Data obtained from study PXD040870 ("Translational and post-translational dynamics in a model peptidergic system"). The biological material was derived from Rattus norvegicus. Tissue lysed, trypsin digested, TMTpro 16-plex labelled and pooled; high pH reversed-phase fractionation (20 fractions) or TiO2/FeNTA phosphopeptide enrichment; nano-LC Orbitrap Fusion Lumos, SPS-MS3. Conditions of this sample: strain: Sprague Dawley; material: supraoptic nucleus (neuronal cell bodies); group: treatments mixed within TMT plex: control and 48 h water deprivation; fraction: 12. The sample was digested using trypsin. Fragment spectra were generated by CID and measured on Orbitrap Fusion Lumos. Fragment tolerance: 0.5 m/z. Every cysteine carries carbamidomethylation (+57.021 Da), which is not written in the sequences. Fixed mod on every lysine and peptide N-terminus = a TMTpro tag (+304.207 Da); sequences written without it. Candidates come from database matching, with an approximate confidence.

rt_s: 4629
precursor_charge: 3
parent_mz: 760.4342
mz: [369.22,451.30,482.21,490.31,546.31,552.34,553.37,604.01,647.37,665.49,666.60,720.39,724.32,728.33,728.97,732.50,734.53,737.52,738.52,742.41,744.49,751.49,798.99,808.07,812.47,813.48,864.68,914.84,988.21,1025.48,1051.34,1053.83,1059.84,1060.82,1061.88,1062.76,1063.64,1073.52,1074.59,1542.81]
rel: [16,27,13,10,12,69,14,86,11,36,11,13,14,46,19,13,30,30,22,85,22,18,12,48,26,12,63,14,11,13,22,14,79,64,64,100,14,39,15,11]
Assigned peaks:
- 451.30: y1+ +K
- 552.34: y2+ +T
- 665.49: y3+ +I
- 812.47: y4+ +F
- 1073.52: y6+ +CT
- 1542.81: y10+
- 737.52: b1+ +K
- 369.22: b1++
- 482.21: b3++ +PE
- 546.31: b4++ +Q
- 604.01: b5++ +D
- 734.53: b7++ +CT
- 808.07: b8++ +F
- 864.68: b9++ +I
- 914.84: b10++ +T
- 647.37: y3-H2O+
- 798.99: b8-H2O++
- 553.37: y2+ 13C
- 666.60: y3+ 13C
- 813.48: y4+ 13C
Peptide candidates:
- KPEQDCTFITK - 0.99
Error: -0.2 ppm
Backbone bonds with an ion: 8 of 10
From protein: Dipeptidyl peptidase 4 (Dpp4, A0ABK0LYN6)
Protein positions: 390-400
Taxon: Rattus norvegicus
Observed mass: 2278.281 Da
Order not shown by the fragments: P2-E3, C6-T7